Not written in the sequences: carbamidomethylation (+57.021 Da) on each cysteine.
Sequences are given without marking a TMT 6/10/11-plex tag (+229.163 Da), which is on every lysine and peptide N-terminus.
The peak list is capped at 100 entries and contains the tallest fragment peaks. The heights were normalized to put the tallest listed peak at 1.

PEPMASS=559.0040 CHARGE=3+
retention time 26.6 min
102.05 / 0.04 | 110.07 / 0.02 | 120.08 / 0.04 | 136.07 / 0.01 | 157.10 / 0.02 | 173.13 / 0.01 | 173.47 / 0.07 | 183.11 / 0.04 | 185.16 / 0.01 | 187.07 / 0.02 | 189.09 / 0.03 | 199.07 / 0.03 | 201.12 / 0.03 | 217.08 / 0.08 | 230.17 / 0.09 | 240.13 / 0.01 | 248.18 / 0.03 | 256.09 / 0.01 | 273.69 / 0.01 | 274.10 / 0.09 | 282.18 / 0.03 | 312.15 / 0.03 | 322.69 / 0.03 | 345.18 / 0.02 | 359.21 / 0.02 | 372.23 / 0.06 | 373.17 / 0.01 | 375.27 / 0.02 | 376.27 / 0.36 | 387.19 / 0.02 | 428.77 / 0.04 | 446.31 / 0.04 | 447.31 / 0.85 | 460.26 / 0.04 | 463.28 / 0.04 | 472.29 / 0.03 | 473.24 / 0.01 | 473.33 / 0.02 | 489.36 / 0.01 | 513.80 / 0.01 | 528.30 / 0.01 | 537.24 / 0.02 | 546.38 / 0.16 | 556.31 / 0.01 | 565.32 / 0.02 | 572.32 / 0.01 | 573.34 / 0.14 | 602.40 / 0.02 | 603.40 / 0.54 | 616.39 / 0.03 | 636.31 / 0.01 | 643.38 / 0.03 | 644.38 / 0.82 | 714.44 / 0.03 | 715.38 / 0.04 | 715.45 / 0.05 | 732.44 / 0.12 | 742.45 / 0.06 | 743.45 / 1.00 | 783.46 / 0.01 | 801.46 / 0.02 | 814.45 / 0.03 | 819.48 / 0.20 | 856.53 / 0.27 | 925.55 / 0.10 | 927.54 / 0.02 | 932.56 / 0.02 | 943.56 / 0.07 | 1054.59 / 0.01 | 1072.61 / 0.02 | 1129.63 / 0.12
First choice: ETLAVLSEGVAK
ID confidence: firm
PTMs: only the fixed ones; Elemental formula: C69[13C]8H133N15[15N]2O23; Theoretical neutral mass: 1673.9969 Da; From protein: 3-hydroxyacyl-CoA dehydrogenase-like protein (CTHT_0034930, G0S6H4); Position in protein: 309-320; Protein's organism: Chaetomium thermophilum; Precursor neutral mass: 1673.990 Da; Residues the ladder does not order: none
Ions assigned:
376.27	y1
447.31	y2
546.38	y3
273.69	y3(2+)
603.40	y4
732.44	y5
819.48	y6
932.56	y7
359.21	b1
460.26	b2
573.34	b3
644.38	b4
743.45	b5
856.53	b6
943.56	b7
1072.61	b8
1129.63	b9
714.44	y5-H2O
801.46	y6-H2O
925.55	b7-H2O
1054.59	b8-H2O
616.39	a4
715.45	a5
157.10	int GV
173.13	int LS-CO
183.11	int LS-H2O
187.07	int EG
189.09	int SE-CO
199.07	int SE-H2O
201.12	int LS
217.08	int SE
256.09	int SEG-H2O
274.10	int SEG
373.17	int SEGV
387.19	int LSEG
102.05	immonium E
230.17	cleaved tag

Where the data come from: Sample origin: Thermochaetoides thermophila. Sample conditions: strain: CGMCC 3.17990; material: mycelium; medium: CCM medium; time: 3 days growth; temperature: 30, 50 and 55 °C mixed in one TMT set; fraction: 3. The peptides result from digestion with trypsin. Data were collected with HCD fragmentation on Q Exactive Plus.